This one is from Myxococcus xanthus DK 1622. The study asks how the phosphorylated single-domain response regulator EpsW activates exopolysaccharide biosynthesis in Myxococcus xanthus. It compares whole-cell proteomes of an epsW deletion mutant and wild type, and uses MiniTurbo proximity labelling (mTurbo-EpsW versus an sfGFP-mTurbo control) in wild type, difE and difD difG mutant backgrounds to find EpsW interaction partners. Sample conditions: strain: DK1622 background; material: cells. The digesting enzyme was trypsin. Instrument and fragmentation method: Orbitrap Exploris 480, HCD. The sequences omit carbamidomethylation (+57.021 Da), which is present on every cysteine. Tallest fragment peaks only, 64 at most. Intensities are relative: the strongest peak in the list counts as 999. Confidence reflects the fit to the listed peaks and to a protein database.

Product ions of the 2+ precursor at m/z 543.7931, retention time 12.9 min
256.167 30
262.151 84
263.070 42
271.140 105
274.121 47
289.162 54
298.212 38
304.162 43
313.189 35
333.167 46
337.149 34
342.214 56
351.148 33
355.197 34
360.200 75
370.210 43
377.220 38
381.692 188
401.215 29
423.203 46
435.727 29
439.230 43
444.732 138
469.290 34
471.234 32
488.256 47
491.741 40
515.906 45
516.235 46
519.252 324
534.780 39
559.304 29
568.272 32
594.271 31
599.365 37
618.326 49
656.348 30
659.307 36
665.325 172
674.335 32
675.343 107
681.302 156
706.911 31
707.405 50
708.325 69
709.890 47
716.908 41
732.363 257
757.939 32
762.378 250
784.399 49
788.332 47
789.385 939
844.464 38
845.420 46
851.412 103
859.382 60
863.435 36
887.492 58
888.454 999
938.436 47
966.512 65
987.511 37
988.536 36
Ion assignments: 262.151 (y(2)) | 519.252 (y(5)) | 618.326 (y(6)) | 675.343 (y(7)) | 732.363 (y(8)) | 789.385 (y(9)) | 888.454 (y(10)) | 444.732 (y(10)++) | 298.212 (b(3)) | 435.727 (y(10)-H2O++) | 256.167 (int. VVG) | 271.140 (int. VGGG) | 313.189 (int. VVGG)
Assignment: VVVGGGVGAESR
Confidence: high, 90%
Runners-up: nothing close
Modified residues: none
Formula: C45H79N15O16
Calculated mass: 1085.5829 Da
Matched intensity: 53%
Bond coverage: 7 of 11
Source protein: Aldehyde dehydrogenase (MXAN_0625, Q1DEN0)
Residues: 322-333
Species: Myxococcus xanthus
Precursor neutral mass: 1085.572 Da
Order taken from the database: G8-E10, S11-R12